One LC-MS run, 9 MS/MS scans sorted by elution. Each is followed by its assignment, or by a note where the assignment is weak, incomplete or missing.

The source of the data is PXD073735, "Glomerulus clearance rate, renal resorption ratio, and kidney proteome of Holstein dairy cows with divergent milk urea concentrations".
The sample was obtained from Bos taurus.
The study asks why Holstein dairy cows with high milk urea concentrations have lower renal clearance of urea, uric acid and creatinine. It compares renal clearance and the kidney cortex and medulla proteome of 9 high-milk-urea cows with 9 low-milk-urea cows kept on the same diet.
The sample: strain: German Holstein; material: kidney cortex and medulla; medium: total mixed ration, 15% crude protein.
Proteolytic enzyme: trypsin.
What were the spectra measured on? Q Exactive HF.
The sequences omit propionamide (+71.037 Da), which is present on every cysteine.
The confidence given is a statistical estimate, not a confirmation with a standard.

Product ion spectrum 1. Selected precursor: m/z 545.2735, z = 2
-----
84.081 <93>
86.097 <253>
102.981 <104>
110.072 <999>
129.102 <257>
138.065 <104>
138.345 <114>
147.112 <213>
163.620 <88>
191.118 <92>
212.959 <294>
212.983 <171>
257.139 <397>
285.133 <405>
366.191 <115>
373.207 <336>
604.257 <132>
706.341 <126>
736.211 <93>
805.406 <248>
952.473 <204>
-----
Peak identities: 147.11 [y1 +K] | 373.21 [y3 +PE] | 706.34 [y6 +GM[Dioxidation]L] | 805.41 [y7 +V] | 952.47 [y8 +F] | 285.13 [b2 +HF] | 604.26 [b5 +VGM[Dioxidation]] | 129.10 [y1-18] | 366.19 [b3-18] | 257.14 [a2] | 84.08 [immonium K-17] | 86.10 [immonium L/I] | 110.07 [immonium H]
Hits:
1) HFVGM[Dioxidation]LPEK: very likely

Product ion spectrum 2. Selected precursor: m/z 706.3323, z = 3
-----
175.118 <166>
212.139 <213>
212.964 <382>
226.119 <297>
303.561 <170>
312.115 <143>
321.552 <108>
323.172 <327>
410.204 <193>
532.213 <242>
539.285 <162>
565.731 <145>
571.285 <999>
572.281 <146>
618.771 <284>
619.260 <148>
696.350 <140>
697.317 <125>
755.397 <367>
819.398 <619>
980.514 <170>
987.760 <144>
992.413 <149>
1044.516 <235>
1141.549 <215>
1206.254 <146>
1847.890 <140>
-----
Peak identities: 175.12 [y1 +R] | 819.40 [y7] | 410.20 [y7^2+] | 1044.52 [y9 +PQ] | 1141.55 [y10 +P] | 571.29 [y10^2+] | 532.21 [b5] | 755.40 [y7-64] | 980.51 [y9-64] | 539.29 [y10-64^2+] | 226.12 [internal QP] | 323.17 [internal QPP]
Hits:
1) ANTNMEVSQPPQPALEM[Oxidation]SR as its M+1 isotope: very likely

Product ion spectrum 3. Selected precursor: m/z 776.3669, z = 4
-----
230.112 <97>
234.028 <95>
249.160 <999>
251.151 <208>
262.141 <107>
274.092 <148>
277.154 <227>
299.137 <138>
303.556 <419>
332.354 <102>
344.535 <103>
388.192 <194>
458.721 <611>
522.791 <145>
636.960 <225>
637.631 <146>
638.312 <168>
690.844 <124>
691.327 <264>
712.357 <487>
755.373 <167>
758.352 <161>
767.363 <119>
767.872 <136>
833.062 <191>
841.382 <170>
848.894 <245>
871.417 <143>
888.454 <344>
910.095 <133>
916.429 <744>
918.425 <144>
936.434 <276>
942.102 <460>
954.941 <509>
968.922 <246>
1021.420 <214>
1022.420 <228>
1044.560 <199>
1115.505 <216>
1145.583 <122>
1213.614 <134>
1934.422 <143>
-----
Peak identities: 262.14 [y2 +DK] | 691.33 [y6] | 916.43 [y8 +PQ] | 458.72 [y8^2+] | 968.92 [y17^2+] | 942.10 [y25^3+] | 277.15 [b2 +YL] | 230.11 [y4-17^2+] | 249.16 [a2] | 638.31 [internal PPQTVD]
Hits:
1) YLPPQTVDHIPQEHEGDLDPQTNDVDK as its M+2 isotope: toss-up

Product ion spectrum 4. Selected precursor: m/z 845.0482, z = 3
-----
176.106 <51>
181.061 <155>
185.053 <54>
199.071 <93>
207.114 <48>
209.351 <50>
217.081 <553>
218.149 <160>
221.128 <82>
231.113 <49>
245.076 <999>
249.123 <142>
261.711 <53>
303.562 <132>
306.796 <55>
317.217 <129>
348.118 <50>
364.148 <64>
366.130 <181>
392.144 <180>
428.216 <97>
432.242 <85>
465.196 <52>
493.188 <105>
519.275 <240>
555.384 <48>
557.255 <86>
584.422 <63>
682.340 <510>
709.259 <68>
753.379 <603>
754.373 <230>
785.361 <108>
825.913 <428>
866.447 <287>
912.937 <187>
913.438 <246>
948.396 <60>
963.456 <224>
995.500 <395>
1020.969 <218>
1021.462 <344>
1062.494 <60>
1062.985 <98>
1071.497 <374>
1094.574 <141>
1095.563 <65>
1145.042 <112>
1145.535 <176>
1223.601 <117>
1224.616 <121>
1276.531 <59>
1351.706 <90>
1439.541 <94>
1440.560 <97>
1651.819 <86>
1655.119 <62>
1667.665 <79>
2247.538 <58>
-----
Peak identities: 218.15 [y2 +AK] | 317.22 [y3 +V] | 432.24 [y4 +D] | 519.28 [y5 +S] | 682.34 [y6 +Y] | 753.38 [y7 +A] | 866.45 [y8 +I] | 995.50 [y9 +E] | 1094.57 [y10 +V] | 1223.60 [y11 +E] | 1351.71 [y12 +K] | 825.91 [y15^2+ +PSD] | 912.94 [y16^2+ +C] | 963.46 [y17^2+ +T] | 1020.97 [y18^2+ +N[Deamidated]] | 1071.50 [y19^2+ +T] | 1145.04 [y20^2+ +F] | 245.08 [b2 +DE] | 392.14 [b3 +F] | 493.19 [b4 +T] | 709.26 [b6 +N[Deamidated]T] | 1439.54 [b12] | 1667.67 [b14 +VE] | 1062.49 [y19-18^2+] | 1062.99 [y19-17^2+] | 217.08 [a2] | 364.15 [a3] | 465.20 [a4] | 221.13 [internal FT-28] | 231.11 [internal FT-18] | 249.12 [internal FT] | 348.12 [internal YSD-18] | 366.13 [internal YSD] | 428.22 [internal PSDK] | 557.26 [internal PSDKE] | 913.44 [y16^2+ isotope] | 1021.46 [y18^2+ isotope] | 1145.54 [y20^2+ isotope]
Hits:
1) DEFTN[Deamidated]TCPSDKEVEIAYSDVAK: near certain

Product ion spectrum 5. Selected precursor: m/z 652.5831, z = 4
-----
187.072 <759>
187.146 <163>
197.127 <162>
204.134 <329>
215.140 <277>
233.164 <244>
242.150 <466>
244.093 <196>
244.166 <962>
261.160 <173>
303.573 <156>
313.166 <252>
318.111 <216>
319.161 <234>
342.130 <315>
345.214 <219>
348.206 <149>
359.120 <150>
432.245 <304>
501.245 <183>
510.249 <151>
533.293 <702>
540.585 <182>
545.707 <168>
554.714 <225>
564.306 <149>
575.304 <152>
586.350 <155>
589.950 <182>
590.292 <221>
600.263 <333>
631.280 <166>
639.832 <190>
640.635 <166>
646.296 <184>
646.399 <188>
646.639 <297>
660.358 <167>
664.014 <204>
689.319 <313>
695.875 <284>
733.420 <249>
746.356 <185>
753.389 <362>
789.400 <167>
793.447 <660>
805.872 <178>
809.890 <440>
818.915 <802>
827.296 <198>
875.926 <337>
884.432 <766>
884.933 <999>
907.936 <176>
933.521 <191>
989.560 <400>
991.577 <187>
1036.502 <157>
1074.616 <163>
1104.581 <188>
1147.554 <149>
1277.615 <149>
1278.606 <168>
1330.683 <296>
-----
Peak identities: 204.13 [y2 +GK] | 319.16 [y3 +D] | 432.25 [y4 +L] | 533.29 [y5 +T] | 793.45 [y7 +FL] | 989.56 [y9 +PV] | 1104.58 [y10 +D] | 1330.68 [y12 +PE] | 789.40 [y20^3+] | 242.15 [b2 +LQ] | 600.26 [b5 +DQD] | 1277.62 [b10] | 809.89 [b13^2+ +PED] | 907.94 [b15^2+ +PV] | 342.13 [internal PED] | 348.21 [internal PLH] | 359.12 [internal DQD]
Hits:
1) LQDQDW[Oxidation]KPLHPEDPVFLTLDGK: long shot
2) LQDQDWKPLH[Oxidation]PEDPVFLTLDGK: long shot
3) LQDQDWKP[Oxidation]LHPEDPVFLTLDGK: long shot
Localization is not certain.

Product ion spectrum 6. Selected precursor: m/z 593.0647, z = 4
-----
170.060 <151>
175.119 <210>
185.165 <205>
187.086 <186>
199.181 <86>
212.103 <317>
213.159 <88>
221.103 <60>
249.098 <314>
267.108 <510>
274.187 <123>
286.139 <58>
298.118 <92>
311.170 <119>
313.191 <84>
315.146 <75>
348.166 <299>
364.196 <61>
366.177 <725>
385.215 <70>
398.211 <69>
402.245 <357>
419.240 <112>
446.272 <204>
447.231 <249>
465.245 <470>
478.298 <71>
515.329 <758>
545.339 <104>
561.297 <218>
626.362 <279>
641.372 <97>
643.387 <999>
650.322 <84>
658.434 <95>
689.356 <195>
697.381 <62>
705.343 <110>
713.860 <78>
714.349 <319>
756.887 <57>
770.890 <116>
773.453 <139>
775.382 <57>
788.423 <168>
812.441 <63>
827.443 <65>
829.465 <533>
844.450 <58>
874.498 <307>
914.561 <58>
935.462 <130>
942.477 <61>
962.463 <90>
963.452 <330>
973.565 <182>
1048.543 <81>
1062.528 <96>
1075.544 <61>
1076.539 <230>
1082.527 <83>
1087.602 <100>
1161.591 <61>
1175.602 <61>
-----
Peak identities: 175.12 [y1 +R] | 274.19 [y2 +V] | 402.25 [y3 +Q] | 515.33 [y4 +I] | 643.39 [y5 +Q] | 829.47 [y6 +W] | 267.11 [b2 +EH] | 366.18 [b3 +V] | 465.25 [b4 +V] | 650.32 [b12^2+] | 714.35 [b13^2+ +Q] | 770.89 [b14^2+ +I] | 385.22 [y3-17] | 626.36 [y5-17] | 812.44 [y6-17] | 249.10 [b2-18] | 348.17 [b3-18] | 447.23 [b4-18] | 705.34 [b13-18^2+] | 315.15 [internal WQ]
Hits:
1) EHVVPIAVSHN[Deamidated]DQIWQIQVR: likely
2) EHVVPIAVSHNDQ[Deamidated]IWQIQVR: long shot
Localization is not certain.

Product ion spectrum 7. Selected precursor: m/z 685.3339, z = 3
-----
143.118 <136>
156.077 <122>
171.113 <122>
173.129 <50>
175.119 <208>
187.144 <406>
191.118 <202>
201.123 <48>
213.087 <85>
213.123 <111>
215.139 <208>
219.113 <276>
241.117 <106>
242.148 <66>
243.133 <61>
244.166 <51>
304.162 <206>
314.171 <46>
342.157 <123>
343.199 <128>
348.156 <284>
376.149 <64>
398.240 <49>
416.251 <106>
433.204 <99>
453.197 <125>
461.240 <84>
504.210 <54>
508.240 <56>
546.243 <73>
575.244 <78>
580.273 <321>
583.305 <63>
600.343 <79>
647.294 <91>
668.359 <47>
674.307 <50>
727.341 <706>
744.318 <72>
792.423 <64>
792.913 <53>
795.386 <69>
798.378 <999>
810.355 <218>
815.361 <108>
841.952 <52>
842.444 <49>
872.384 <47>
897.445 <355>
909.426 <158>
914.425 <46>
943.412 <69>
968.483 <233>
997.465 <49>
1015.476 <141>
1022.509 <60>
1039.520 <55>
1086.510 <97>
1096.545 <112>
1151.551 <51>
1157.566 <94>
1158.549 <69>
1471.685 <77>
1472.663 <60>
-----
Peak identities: 175.12 [y1 +R] | 304.16 [y2 +E] | 433.20 [y3 +E] | 580.27 [y4 +F] | 727.34 [y5 +F] | 798.38 [y6 +A] | 897.45 [y7 +V] | 968.48 [y8 +A] | 1039.52 [y9 +A] | 1096.55 [y10 +G] | 1471.69 [y13 +PDY] | 215.14 [b2 +TL] | 343.20 [b3 +Q] | 583.31 [b5 +PE[Methyl]] | 795.39 [b7 +PD] | 1015.48 [b9 +YG] | 1086.51 [b10 +A] | 997.47 [b9-18] | 187.14 [a2] | 143.12 [internal AV-28] | 171.11 [internal AV] | 191.12 [internal AF-28] | 213.09 [internal PD] | 213.12 [internal PE[Methyl]-28] | 219.11 [internal AF] | 241.12 [internal PE[Methyl]] | 242.15 [internal LQ] | 376.15 [internal PDY] | 453.20 [internal PE[Methyl]PD] | 504.21 [internal PDYGA] | 575.24 [internal PDYGAA]
Hits:
1) TLQPE[Methyl]PDYGAAVAFFEER: very likely

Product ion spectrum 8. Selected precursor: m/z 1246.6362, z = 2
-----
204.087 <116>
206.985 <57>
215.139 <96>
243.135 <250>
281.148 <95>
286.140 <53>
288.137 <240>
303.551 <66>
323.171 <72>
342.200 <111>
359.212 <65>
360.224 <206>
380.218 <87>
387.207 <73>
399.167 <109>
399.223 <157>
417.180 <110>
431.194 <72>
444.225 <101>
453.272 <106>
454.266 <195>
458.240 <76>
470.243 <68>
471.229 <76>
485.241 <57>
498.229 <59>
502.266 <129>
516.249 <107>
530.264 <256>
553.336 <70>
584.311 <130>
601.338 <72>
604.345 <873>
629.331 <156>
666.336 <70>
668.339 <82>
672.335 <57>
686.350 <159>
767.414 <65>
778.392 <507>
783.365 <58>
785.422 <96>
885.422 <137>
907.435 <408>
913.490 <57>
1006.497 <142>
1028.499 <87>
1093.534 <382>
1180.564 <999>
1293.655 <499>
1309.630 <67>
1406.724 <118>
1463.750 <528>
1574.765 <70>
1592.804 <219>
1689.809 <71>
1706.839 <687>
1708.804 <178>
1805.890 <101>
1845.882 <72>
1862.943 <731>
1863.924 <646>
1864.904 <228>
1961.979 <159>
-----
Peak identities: 360.22 [y4] | 604.35 [y6 +PF] | 778.39 [y7 +C] | 907.44 [y8 +E] | 1006.50 [y9 +V] | 1093.53 [y10 +S] | 1180.56 [y11 +S] | 1293.66 [y12 +I] | 1406.72 [y13 +L] | 1463.75 [y14 +G] | 1592.80 [y15 +E] | 1706.84 [y16 +N] | 1805.89 [y17 +V] | 1862.94 [y18 +G] | 1961.98 [y19 +V] | 243.14 [b2 +LE] | 342.20 [b3 +V] | 399.22 [b4 +G] | 530.26 [b5 +M] | 629.33 [b6 +V] | 686.35 [b7 +G] | 785.42 [b8 +V] | 1028.50 [b10 +NE] | 1574.77 [y15-18] | 1689.81 [y16-17] | 1845.88 [y18-17] | 668.34 [b7-18] | 767.41 [b8-18] | 215.14 [a2] | 502.27 [a5] | 601.34 [a6] | 286.14 [internal EVG] | 288.14 [internal VGM] | 387.21 [internal VGMV] | 417.18 [internal EVGM] | 458.24 [internal PFGGV]
Hits:
1) LEVGMVGVNEGLISSVECPFGGVK as its M+1 isotope: near certain

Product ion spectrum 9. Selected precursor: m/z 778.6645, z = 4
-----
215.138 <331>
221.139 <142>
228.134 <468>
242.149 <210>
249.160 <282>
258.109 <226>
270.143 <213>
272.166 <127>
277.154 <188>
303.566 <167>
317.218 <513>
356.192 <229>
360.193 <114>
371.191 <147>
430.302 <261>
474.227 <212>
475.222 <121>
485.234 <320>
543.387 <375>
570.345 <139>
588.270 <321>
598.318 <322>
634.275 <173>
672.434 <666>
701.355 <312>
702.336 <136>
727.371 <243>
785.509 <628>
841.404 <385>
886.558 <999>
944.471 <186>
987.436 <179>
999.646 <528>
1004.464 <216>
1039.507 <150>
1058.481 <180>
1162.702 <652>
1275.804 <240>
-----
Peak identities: 317.22 [y3 +GIK] | 430.30 [y4 +L] | 543.39 [y5 +I] | 672.43 [y6 +E] | 785.51 [y7 +L] | 886.56 [y8 +T] | 999.65 [y9 +L] | 1162.70 [y10 +Y] | 1275.80 [y11 +L] | 228.13 [b2 +NI] | 356.19 [b3 +Q] | 485.23 [b4 +E] | 598.32 [b5 +L] | 727.37 [b6 +E] | 841.40 [b7 +N] | 1004.46 [b8 +Y] | 987.44 [b8-17] | 1058.48 [b9-17] | 215.14 [internal LT] | 242.15 [internal IQ] | 249.16 [internal LY-28] | 258.11 [internal QE] | 277.15 [internal LY] | 371.19 [internal IQE]
Hits:
1) NIQELENYAENTQSSLLYLTLEILGIK as its M+2 isotope: very likely